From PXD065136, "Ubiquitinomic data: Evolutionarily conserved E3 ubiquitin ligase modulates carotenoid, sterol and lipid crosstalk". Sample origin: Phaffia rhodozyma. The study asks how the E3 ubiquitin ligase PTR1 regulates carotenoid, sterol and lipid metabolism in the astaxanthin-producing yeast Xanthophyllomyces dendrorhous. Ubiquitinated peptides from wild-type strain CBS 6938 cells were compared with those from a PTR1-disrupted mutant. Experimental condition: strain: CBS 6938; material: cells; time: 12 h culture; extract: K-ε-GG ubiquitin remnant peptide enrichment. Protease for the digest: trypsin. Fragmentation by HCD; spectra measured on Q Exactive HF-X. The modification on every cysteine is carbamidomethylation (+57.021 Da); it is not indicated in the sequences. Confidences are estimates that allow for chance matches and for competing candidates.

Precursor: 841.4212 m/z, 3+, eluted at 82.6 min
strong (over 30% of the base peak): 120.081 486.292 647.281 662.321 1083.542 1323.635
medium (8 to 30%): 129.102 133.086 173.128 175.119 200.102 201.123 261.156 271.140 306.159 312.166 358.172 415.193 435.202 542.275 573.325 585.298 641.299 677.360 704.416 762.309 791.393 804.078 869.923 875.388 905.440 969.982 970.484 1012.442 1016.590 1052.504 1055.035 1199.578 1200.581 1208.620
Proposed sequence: FQEHVK[+114.0429]QAQLFFNSMSPIEK
Estimated probability: 0.90
PTMs: a diglycine remnant of ubiquitin on K6; Precursor mass error: -0.2 ppm; From protein: Catalase (A0A0F7SEQ8); Position in protein: 460-479; Precursor neutral mass: 2521.242 Da; Order taken from the database: F1-V5, K6-L10, S14-M15, P17-K20
Fragment assignments: 486.292 -> y4; 573.325 -> y5 +S; 791.393 -> y7 +SM; 905.440 -> y8 +N; 1052.504 -> y9 +F; 1199.578 -> y10 +F; 641.299 -> b5; 129.102 -> y1-H2O; 120.081 -> imm. F; 1200.581 -> y10 M+1